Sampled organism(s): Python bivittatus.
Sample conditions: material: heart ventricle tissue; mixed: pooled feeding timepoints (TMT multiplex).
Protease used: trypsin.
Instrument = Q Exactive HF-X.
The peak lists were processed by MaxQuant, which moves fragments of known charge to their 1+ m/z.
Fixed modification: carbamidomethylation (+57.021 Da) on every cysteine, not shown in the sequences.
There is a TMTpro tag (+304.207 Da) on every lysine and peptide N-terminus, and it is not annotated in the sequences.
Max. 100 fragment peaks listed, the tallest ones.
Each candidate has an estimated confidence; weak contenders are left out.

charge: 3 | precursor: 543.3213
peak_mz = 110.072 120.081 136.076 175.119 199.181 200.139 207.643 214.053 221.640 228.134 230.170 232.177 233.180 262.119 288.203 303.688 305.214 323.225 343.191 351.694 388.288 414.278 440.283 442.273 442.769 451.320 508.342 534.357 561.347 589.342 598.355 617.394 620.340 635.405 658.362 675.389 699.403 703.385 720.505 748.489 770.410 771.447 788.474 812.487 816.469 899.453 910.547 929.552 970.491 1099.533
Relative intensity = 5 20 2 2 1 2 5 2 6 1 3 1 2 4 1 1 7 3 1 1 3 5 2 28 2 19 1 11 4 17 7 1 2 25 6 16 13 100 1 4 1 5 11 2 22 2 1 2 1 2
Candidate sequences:
1) HFNLITM(ox)K, probability 99%
Mods: oxidation on M7
Elemental formula: C62[13C]14H124N14[15N]4O18S
Monoisotopic mass: 1626.9413 Da
Precursor mass error: +0.5 ppm
Share of listed intensity explained: 85%
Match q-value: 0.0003
Protein: Glyoxylate reductase/hydroxypyruvate reductase (LOC103050057, A0A9F5ID62)
Organism: Python bivittatus
Residues the ladder does not order: none
Assigned peaks:
| m/z | ion |
|---|---|
| 451.320 | y1 |
| 598.355 | y2 |
| 699.403 | y3 |
| 812.487 | y4 |
| 442.273 | b1 |
| 221.640 | b1 2+ |
| 589.342 | b2 |
| 703.385 | b3 |
| 816.469 | b4 |
| 929.552 | b5 |
| 534.357 | y2-CH4SO |
| 635.405 | y3-CH4SO |
| 748.489 | y4-CH4SO |
| 343.191 | b3-H2O 2+ |
| 414.278 | a1 |
| 561.347 | a2 |
| 675.389 | a3 |
| 788.474 | a4 |
| 200.139 | int(NL-CO) |
| 228.134 | int(NL) |
| 262.119 | int(FN) |
| 110.072 | immonium H |
| 120.081 | immonium F |
| 305.214 | tag ion |